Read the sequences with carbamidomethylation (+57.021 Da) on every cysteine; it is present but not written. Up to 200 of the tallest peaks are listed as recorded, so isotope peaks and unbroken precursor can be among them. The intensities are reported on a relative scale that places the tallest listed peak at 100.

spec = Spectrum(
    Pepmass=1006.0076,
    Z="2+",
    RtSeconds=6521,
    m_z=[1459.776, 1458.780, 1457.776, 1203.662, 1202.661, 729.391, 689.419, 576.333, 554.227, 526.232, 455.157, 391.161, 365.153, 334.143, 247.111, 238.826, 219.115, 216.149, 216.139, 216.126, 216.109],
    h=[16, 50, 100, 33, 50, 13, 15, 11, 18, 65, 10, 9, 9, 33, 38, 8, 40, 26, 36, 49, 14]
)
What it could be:
1) M[Oxidation]VSGYPGTPSSEILTTVQK: high
Precursor error: +1.3 ppm
Intensity explained: 76%
Bonds covered: 7 of 18
Source protein: Indolepyruvate oxidoreductase subunit IorA (NAMH_0992, B9L9T4)
Position in protein: 22-40
Measured neutral mass: 2010.001 Da
Matched peaks:
a2	219.115
b2	247.111
b3	334.143
b4	391.161
a5	526.232
b5	554.227
y5	576.333
y6	689.419
y14++	729.391
y11	1202.661
y11 M+1	1203.662
y14	1457.776
y14 M+1	1458.780
y14 M+2	1459.776

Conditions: Species sampled: Nautilia sp. PV-1. Conditions of this sample: strain: PV-1; material: cells; genome: NZ_CP026530. Digestion was done with trypsin. Instrument of acquisition: Q Exactive HF.